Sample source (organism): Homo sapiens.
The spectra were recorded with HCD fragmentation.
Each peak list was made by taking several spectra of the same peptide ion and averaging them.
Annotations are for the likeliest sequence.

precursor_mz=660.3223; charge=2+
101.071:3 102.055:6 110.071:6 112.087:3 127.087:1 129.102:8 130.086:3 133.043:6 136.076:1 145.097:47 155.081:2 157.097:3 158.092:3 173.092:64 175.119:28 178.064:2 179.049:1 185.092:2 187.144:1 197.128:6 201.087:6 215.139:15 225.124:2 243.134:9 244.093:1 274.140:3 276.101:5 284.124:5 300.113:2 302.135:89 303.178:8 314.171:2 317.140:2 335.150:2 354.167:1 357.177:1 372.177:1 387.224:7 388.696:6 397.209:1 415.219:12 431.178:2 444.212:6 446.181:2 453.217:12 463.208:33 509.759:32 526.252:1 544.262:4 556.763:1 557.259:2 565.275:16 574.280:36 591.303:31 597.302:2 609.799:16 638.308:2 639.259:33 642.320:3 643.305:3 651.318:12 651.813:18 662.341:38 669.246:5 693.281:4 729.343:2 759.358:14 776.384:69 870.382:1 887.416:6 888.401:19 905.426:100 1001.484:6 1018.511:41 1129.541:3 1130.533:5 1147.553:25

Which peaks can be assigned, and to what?
175.119 y1 +R, 303.178 y2 +Q, 463.208 y3 +C(+57.02), 591.303 y4 +K, 662.341 y5 +A, 776.384 y6 +N, 388.696 y6 2+, 905.426 y7 +E, 453.217 y7 2+, 1018.511 y8 +I, 509.759 y8 2+, 1147.553 y9 +E, 574.280 y9 2+, 609.799 y10 2+ +A, 173.092 b2 +TA, 302.135 b3 +E, 415.219 b4 +I, 544.262 b5 +E, 729.343 b7 +NA, 158.092 y1-NH3, 446.181 y3-NH3, 759.358 y6-NH3, 887.416 y7-H2O, 888.401 y7-NH3, 444.212 y7-H2O 2+, 1001.484 y8-NH3, 1129.541 y9-H2O, 1130.533 y9-NH3, 565.275 y9-H2O 2+, 155.081 b2-H2O, 284.124 b3-H2O, 397.209 b4-H2O, 526.252 b5-H2O, 145.097 a2, 274.140 a3, 387.224 a4, 651.318 prec-H2O 2+, 651.813 prec-NH3 2+, 201.087 int AE, 215.139 int EI-CO, 225.124 int EI-H2O, 243.134 int EI, 244.093 int EN, 314.171 int AEI, 354.167 int EIE-H2O, 357.177 int IEN, 372.177 int EIE, 101.071 Q immonium, 102.055 E immonium, 112.087 R-NH3 immonium, 133.043 C(cam) immonium

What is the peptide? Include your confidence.
TAEIENAKC(+57.02)QR [99%]

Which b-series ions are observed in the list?
b2, b3, b4, b5 and b7.